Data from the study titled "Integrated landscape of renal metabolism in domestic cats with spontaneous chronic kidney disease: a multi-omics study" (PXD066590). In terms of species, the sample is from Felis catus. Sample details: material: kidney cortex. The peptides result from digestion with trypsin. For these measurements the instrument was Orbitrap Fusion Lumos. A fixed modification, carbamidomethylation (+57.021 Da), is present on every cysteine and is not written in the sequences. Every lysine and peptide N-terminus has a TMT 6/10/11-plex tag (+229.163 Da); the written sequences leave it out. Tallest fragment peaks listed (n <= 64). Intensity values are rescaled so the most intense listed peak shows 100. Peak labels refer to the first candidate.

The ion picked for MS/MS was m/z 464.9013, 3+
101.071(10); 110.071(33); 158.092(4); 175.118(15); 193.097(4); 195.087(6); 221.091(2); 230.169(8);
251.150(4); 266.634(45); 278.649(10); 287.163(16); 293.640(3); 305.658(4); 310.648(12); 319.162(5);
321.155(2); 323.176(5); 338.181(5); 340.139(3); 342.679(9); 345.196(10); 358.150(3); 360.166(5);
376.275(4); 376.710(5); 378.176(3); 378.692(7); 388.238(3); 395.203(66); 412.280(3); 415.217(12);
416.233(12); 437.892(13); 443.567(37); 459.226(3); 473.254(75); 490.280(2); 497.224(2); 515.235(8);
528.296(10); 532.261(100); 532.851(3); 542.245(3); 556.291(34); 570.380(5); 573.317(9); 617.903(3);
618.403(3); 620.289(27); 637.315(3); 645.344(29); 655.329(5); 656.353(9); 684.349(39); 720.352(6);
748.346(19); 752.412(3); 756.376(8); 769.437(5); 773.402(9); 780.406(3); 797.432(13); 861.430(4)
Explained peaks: y1 175.118; y2 338.181; y3 395.203; y4 532.261; y4++ 266.634; y5 645.344; y5++ 323.176; y6 773.402; b1 345.196; b2 416.233; b3 473.254; b4 620.289; b5 748.346; b6 861.430; y1-NH3 158.092; y2-NH3 321.155; y3-NH3 378.176; y4-NH3 515.235; y6-NH3 756.376; y6-NH3++ 378.692; b4-CH4SO 556.291; b5-CH4SO 684.349; b6-CH4SO 797.432; a2 388.238; a5 720.352; precursor-CH4SO+++ 443.567; precursor-NH3+++ 459.226; GY-CO internal 193.097; HG internal 195.087; GY internal 221.091; LH internal 251.150; HGY internal 358.150; Q immonium 101.071; H immonium 110.071; whole tag 230.169
What it could be:
1) DAGM(ox)QLHGYR, 99%
Calculated monoisotopic mass: 1391.6819 Da
Bonds covered: 9 of 9
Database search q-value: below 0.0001
From protein: Aspartate aminotransferase (GOT2, A0ABI7W0V2)
Location: 128-137
Taxon: Felis catus